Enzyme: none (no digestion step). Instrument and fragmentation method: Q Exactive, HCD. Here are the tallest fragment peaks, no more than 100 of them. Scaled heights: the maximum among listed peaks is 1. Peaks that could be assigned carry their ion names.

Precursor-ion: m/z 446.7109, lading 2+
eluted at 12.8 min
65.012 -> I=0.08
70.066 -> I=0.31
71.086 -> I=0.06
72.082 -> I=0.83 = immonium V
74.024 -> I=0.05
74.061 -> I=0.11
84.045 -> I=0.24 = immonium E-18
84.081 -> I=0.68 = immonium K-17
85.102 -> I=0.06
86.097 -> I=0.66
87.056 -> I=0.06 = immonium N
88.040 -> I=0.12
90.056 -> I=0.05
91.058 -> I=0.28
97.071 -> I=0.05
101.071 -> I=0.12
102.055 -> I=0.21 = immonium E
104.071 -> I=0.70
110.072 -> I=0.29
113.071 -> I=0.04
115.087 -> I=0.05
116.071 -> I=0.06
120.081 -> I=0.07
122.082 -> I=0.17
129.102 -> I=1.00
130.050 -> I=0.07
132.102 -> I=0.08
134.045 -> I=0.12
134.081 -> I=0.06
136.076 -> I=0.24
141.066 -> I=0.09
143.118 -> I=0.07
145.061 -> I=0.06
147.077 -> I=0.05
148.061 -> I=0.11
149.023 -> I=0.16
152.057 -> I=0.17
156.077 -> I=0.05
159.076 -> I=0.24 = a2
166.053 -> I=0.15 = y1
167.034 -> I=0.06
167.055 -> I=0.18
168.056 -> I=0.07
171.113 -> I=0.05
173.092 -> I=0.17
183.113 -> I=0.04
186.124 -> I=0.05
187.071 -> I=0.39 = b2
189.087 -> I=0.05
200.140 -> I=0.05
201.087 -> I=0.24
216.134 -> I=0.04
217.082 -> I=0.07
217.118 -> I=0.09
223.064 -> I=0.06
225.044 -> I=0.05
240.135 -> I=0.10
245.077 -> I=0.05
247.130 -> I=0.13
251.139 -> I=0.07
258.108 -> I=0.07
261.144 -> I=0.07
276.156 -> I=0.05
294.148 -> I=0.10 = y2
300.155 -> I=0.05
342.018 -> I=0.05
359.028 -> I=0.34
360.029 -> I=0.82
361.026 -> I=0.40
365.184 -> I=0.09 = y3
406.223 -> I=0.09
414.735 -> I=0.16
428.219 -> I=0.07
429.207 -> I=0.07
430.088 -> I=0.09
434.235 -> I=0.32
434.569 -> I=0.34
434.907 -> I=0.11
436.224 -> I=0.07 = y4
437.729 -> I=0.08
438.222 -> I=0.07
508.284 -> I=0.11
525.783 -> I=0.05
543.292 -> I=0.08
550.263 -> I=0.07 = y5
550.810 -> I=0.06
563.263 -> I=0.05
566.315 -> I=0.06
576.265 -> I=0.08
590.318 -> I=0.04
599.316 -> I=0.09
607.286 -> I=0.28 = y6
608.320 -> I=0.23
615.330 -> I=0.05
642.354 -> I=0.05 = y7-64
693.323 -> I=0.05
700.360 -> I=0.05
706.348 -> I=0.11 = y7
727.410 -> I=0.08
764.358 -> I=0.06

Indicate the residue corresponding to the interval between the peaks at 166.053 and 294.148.
The interval measures 128.095 and matches lysine (K), residue mass 128.095.

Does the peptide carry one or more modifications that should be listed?
Yes. What should be reported: oxidation on M9.

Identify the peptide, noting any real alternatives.
1) GEVGNAAKM[+15.9949], probability 90%

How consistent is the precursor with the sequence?
The error is -5.3 ppm relative to the theoretical m/z of 446.7133.

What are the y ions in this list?
y1, y2, y3, y4, y5, y6 and y7.